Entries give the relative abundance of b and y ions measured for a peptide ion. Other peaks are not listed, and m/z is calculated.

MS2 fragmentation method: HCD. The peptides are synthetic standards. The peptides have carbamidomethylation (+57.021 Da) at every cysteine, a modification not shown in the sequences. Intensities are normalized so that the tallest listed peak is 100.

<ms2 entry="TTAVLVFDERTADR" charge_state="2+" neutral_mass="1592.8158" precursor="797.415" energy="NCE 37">
<x>175.119 203.103 274.140 290.146 361.183 373.208 431.704 462.231 486.292 505.239 554.773 585.361 611.315 618.332 660.849 696.367 746.891 747.374 862.401 1009.470 1108.538 1132.600 1221.622 1304.684 1419.711</x>
<intensity>100 21 75 5 6 47 4 20 15 7 10 3 12 3 12 16 9 25 3 6 6 3 4 5 35</intensity>
<ion>"y1" "b2" "b3" "y2" "y3" "b4" "y7^2+" "y4" "b5" "y8^2+" "y9^2+" "b6" "y10^2+" "y5" "y11^2+" "y12^2+" "y13^2+" "y6" "y7" "y8" "y9" "b10" "y10" "b12" "b13"</ion>
</ms2>

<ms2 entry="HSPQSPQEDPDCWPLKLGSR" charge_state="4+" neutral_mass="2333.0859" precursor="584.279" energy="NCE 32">
<x>175.119 225.098 269.124 319.172 385.748 432.257 443.564 450.210 537.242 558.803 599.958 616.316 664.843 673.436 722.356 762.353 770.488 786.877 956.568 1116.598 1328.678</x>
<intensity>19 30 6 9 6 14 18 23 38 18 21 14 100 6 15 8 66 16 10 8 8</intensity>
<ion>"y1" "b2" "b5^2+" "y3" "y7^2+" "y4" "y11^3+" "b4" "b5" "y9^2+" "y15^3+" "y10^2+" "y11^2+" "y6" "y12^2+" "b7" "y7" "y13^2+" "y8" "y9" "y11"</ion>
</ms2>

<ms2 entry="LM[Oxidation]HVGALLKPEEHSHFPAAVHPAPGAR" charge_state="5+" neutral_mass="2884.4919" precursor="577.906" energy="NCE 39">
<x>175.119 200.619 246.156 261.127 284.664 303.178 316.179 348.530 353.193 398.186 400.230 438.246 471.267 473.764 497.254 522.291 554.276 565.959 568.320 595.825 625.313 636.315 705.379 738.397 804.448 851.481 875.485 946.522 953.969 1043.574 1190.643</x>
<intensity>14 5 1 6 9 3 3 1 11 9 54 1 15 2 4 11 3 1 100 3 9 4 13 6 3 2 2 2 1 9 1</intensity>
<ion>"y1" "y4^2+" "y2" "b2" "y6^2+" "y3" "y10^3+" "y11^3+" "y7^2+" "b3" "y4" "y9^2+" "y5" "y10^2+" "b4" "y11^2+" "b5" "b15^3+" "y6" "y12^2+" "b6" "y18^3+" "y7" "b7" "y8" "b8" "y9" "y10" "y18^2+" "y11" "y12"</ion>
</ms2>

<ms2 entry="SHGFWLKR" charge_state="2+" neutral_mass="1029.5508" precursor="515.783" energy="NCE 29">
<x>175.119 225.098 282.120 303.214 403.737 416.298 429.188 472.267 602.377 615.267 728.352 749.446 806.467 856.446</x>
<intensity>25 72 9 3 1 4 4 37 12 3 3 14 100 1</intensity>
<ion>"y1" "b2" "b3" "y2" "y6^2+" "y3" "b4" "y7^2+" "y4" "b5" "b6" "y5" "y6" "b7"</ion>
</ms2>

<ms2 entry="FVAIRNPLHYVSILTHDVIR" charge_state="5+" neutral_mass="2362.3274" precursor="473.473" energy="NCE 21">
<x>247.144 320.182 387.271 404.561 427.248 484.937 502.298 524.806 527.306 576.840 639.357 658.372 726.902 740.405</x>
<intensity>100 24 11 18 7 43 27 31 79 43 18 49 24 15</intensity>
<ion>"b2" "y5^2+" "y3" "b10^3+" "y7^2+" "y12^3+" "y4" "b9^2+" "y9^2+" "y10^2+" "y5" "y11^2+" "y12^2+" "y6"</ion>
</ms2>

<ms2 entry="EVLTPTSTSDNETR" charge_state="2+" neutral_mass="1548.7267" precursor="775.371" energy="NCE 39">
<x>175.119 229.118 276.167 342.202 405.209 443.250 519.252 554.249 634.279 721.311 822.359 909.391 1010.439 1107.491 1208.539 1321.623</x>
<intensity>28 89 49 14 6 3 82 1 9 20 18 39 35 100 12 6</intensity>
<ion>"y1" "b2" "y2" "b3" "y3" "b4" "y4" "y10^2+" "y5" "y6" "y7" "y8" "y9" "y10" "y11" "y12"</ion>
</ms2>

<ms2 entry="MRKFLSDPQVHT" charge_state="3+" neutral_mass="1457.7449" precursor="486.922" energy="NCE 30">
<x>120.066 129.066 257.124 288.149 291.156 338.702 348.669 356.193 382.218 416.244 439.731 484.251 488.258 552.287 563.312 581.304 601.821 676.396 696.331 763.428 783.363 878.455 1103.567</x>
<intensity>21 1 41 4 47 18 5 13 16 8 100 6 4 34 26 82 25 10 8 5 14 28 3</intensity>
<ion>"y1" "y2^2+" "y2" "b2" "y5^2+" "b5^2+" "y6^2+" "y3" "b6^2+" "b3" "b7^2+" "y4" "b8^2+" "b9^2+" "b4" "y5" "b10^2+" "b5" "y6" "b6" "y7" "b7" "b9"</ion>
</ms2>

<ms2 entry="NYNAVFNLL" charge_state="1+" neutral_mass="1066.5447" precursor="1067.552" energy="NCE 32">
<x>245.186 278.114 392.156 463.194 562.262 709.330 936.457</x>
<intensity>5 73 58 100 19 5 6</intensity>
<ion>"y2" "b2" "b3" "b4" "b5" "b6" "b8"</ion>
</ms2>

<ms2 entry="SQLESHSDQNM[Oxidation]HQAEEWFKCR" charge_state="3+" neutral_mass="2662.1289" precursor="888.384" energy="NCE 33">
<x>175.119 216.098 329.182 335.150 610.313 682.315 695.820 769.337 769.348 769.818 796.392 925.435 947.902 991.418 1054.477 1059.947 1103.463 1125.515 1167.984 1224.526 1253.573</x>
<intensity>10 100 21 6 12 10 8 17 17 8 43 9 8 12 26 11 10 40 10 10 21</intensity>
<ion>"y1" "b2" "b3" "y2" "y4" "b6" "y10^2+" "y11^2+" "b7" "b13^2+" "y5" "y6" "y14^2+" "y15^2+" "y7" "y16^2+" "y17^2+" "y8" "y18^2+" "y19^2+" "y9"</ion>
</ms2>

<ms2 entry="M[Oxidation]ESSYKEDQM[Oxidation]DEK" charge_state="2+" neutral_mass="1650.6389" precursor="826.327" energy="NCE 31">
<x>147.113 276.155 277.085 364.117 391.182 538.218 614.213 666.276 688.288 752.809 781.303 910.346 986.377 1038.441 1201.504 1288.536 1375.568</x>
<intensity>39 100 71 35 31 17 10 35 74 13 61 60 34 42 16 28 27</intensity>
<ion>"y1" "y2" "b2" "b3" "y3" "y4" "b5" "y5" "y11^2+" "y12^2+" "y6" "y7" "b8" "y8" "y9" "y10" "y11"</ion>
</ms2>

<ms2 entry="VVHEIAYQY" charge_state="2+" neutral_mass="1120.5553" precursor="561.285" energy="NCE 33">
<x>182.081 199.144 289.668 310.140 325.187 336.203 406.719 465.246 470.748 473.203 578.330 649.367 812.430 940.489</x>
<intensity>66 1 1 7 2 34 2 69 1 1 45 100 20 3</intensity>
<ion>"y1" "b2" "b5^2+" "y2" "b6^2+" "b3" "b7^2+" "b4" "b8^2+" "y3" "b5" "b6" "b7" "b8"</ion>
</ms2>

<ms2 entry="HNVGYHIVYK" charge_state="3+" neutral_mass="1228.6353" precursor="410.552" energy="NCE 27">
<x>147.113 252.109 310.176 330.197 351.178 354.664 408.199 409.245 411.206 440.240 460.741 489.774 522.329 542.272 546.795 571.262 659.388 708.321 821.405 879.472</x>
<intensity>31 14 35 14 4 95 13 20 100 7 33 6 25 6 5 47 8 41 3 12</intensity>
<ion>"y1" "b2" "y2" "y5^2+" "b3" "b6^2+" "b4" "y3" "b7^2+" "y7^2+" "b8^2+" "y8^2+" "y4" "b9^2+" "y9^2+" "b5" "y5" "b6" "b7" "y7"</ion>
</ms2>

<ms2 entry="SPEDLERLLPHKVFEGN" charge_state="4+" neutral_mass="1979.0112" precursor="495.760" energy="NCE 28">
<x>133.061 185.092 190.082 314.135 319.125 414.198 429.162 429.895 437.251 464.238 466.193 470.740 472.593 480.265 505.616 517.960 527.282 554.638 556.302 575.809 597.653 599.316 616.660 631.667 644.338 693.357 757.920 830.416 833.949 898.471 927.468 940.473 1053.557</x>
<intensity>86 28 21 6 3 5 6 5 3 14 2 10 7 4 2 12 12 6 17 3 11 83 32 100 2 8 4 2 6 3 8 5 5</intensity>
<ion>"y1" "b2" "y2" "b3" "y3" "b7^2+" "b4" "b11^3+" "y11^3+" "y8^2+" "y4" "b8^2+" "b12^3+" "y12^3+" "b13^3+" "y13^3+" "b9^2+" "b14^3+" "y14^3+" "b10^2+" "b15^3+" "y15^3+" "b16^3+" "y16^3+" "b11^2+" "y6" "b13^2+" "y7" "y14^2+" "y15^2+" "y8" "b8" "b9"</ion>
</ms2>